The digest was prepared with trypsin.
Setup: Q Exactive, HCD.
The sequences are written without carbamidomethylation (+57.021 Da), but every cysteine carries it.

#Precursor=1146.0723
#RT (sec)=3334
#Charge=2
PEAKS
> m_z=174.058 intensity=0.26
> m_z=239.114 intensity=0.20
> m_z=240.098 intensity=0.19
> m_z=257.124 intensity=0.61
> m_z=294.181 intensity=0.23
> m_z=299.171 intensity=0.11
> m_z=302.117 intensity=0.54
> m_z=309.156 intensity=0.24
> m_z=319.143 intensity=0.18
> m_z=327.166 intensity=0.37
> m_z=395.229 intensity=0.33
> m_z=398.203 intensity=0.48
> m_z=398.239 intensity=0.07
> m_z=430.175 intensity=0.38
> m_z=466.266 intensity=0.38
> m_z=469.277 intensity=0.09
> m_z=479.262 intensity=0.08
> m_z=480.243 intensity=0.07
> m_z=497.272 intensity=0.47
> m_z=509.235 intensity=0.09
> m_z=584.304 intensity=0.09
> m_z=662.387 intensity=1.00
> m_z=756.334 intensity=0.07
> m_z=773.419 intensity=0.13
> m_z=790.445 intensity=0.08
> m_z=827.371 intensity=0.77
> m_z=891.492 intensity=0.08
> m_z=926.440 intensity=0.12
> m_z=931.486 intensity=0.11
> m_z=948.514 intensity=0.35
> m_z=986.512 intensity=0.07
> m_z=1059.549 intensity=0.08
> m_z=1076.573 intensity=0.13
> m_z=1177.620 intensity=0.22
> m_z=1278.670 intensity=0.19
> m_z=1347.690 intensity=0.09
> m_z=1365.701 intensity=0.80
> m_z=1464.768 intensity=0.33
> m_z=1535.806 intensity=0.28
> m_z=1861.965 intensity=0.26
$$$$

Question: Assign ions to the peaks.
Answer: 662.387 is y6, 1365.701 is y13, 827.371 is b7, 257.124 is int(QQ), 302.117 is b2, 398.203 is int(PTQA), 497.272 is int(PTQAV), 430.175 is b3, 466.266 is y4, 327.166 is int(QPT), 948.514 is y9, 1464.768 is y14, 395.229 is y3, 1535.806 is y15, 1861.965 is y18, 174.058 is b1, 309.156 is int(QPT-H2O), 294.181 is y2, 1177.620 is y11, 1278.670 is y12, 773.419 is y7-NH3, 1076.573 is y10, 926.440 is b8, 931.486 is y18²⁺, 299.171 is int(QAV), 584.304 is int(PTQAVS), 1347.690 is y13-H2O, 790.445 is y7, 1059.549 is y20²⁺, 891.492 is y8, 756.334 is b6, 986.512 is y19-H2O²⁺

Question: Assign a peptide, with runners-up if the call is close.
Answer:
  [Acetyl]-MQQPTQAVSTTQGTQPVATFK (confident)

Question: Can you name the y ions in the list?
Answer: y2, y3, y4, y6, y7, y8, y9, y10, y11, y12, y13, y14, y15, y18 and y20.

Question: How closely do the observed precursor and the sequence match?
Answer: The calculated m/z is 1146.0704, so the error is +1.6 ppm.

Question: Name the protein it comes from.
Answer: GTP-binding nuclear protein (PLOB_00011295, A0ABN8NFA2), residues 1 to 21.